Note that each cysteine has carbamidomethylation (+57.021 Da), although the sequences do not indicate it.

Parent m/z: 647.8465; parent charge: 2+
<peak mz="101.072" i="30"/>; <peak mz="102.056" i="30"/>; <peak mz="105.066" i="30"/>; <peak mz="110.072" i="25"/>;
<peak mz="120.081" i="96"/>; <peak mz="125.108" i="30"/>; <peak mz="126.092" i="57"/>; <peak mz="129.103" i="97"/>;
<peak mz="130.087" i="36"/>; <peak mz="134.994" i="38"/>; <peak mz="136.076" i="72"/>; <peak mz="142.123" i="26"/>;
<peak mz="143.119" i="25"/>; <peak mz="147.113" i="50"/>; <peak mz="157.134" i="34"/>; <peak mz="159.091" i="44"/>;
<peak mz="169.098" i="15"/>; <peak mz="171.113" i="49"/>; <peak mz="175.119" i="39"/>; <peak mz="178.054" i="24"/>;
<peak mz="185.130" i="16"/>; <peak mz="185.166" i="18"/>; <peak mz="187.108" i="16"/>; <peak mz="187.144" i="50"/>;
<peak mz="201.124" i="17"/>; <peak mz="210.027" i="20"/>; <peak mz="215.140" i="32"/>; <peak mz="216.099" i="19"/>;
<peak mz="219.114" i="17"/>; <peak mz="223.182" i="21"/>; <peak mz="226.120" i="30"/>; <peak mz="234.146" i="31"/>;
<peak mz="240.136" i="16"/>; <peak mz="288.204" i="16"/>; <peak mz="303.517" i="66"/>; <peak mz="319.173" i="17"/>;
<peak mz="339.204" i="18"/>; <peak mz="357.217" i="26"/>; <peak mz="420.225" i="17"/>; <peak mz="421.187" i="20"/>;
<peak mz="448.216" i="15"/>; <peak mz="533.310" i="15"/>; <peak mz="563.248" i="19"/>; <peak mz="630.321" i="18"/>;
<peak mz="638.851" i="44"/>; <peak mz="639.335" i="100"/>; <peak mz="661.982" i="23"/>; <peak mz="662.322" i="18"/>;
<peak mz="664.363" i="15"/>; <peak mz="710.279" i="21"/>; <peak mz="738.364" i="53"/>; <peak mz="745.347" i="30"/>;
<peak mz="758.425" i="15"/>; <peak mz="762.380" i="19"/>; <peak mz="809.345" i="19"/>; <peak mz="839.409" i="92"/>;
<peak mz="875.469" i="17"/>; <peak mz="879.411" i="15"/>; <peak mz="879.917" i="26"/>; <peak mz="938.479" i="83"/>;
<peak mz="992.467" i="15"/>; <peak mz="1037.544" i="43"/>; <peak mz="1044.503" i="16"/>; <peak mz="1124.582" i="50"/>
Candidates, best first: {"(ac)-KSVVTGVEMFR": "90%"}
Mods: acetylation on the N-terminus | Intensity explained: 34% | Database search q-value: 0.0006 | Neutral mass: 1293.678 Da | Residues the ladder does not order: G6-F10
Assignments:
E immonium	102.056
F immonium	120.081
a1	143.119
b1	171.113
y1	175.119
b2-H2O	240.136
b3-H2O	339.204
b3	357.217
parent-NH3²⁺	639.335
y6	738.364
y7	839.409
y8	938.479
y9	1037.544
y10	1124.582

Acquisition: Species of origin: Cohnella sp. Culture supernatants in LDS buffer, short NuPAGE run, in-gel trypsin digestion; nanoLC C18 110 min gradient on Q Exactive HF-X, positive DDA HCD; MaxQuant LFQ. Recorded for this sample: strain: 56 VKM B-36720; genome: JAZDQE000000000; material: culture supernatant (secretome); extract: in-gel tryptic digest. Proteolysis was carried out with trypsin. Precursors were fragmented using HCD.